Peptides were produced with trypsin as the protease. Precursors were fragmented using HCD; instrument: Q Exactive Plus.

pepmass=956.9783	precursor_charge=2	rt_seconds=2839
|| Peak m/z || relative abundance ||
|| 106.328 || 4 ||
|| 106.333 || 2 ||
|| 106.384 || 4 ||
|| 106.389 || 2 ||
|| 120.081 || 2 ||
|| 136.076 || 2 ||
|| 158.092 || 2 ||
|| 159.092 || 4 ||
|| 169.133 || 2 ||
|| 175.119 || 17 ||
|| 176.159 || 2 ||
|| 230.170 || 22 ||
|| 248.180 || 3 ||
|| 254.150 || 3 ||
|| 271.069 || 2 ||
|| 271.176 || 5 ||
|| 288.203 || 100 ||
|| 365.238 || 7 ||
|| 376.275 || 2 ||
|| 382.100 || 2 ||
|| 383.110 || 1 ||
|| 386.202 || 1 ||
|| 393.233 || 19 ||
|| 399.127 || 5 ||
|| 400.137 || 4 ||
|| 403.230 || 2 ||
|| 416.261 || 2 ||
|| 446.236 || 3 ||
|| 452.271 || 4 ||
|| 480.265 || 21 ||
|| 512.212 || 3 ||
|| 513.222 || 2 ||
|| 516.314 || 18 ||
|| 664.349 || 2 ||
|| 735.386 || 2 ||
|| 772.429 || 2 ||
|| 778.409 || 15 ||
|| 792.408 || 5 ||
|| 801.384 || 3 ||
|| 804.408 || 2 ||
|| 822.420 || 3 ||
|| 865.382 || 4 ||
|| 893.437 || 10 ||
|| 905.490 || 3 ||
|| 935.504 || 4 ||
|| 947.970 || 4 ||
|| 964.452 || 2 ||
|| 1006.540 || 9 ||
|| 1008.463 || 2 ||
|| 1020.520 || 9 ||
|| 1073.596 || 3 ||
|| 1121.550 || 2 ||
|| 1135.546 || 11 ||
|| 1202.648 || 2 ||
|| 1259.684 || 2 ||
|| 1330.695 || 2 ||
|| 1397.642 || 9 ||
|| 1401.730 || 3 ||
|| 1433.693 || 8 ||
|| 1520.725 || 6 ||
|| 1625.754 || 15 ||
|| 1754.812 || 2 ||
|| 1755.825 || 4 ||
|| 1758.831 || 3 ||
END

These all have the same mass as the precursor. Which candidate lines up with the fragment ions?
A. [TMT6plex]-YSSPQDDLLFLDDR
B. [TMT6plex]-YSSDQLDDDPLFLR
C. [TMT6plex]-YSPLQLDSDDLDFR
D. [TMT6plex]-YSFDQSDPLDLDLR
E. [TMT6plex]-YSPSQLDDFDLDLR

Candidate E.

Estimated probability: 99%
Ions assigned:
y2 288.203
intact tag 230.170
b2 480.265
b1 393.233
y4 516.314
y1 175.119
b12 1625.754
y6 778.409
b8 1135.546
y7 893.437
b7 1020.520
b10 1397.642
y12 1433.693
a1 365.238
y13 1520.725
b5 792.408
y2-NH3 271.176
p-H2O 2+ 947.970
a2 452.271
b6 905.490
y1-NH3 158.092
F immonium 120.081
b4 664.349
y3 403.230
y8 1008.463
y9 1121.550
Y immonium 136.076
y3-NH3 386.202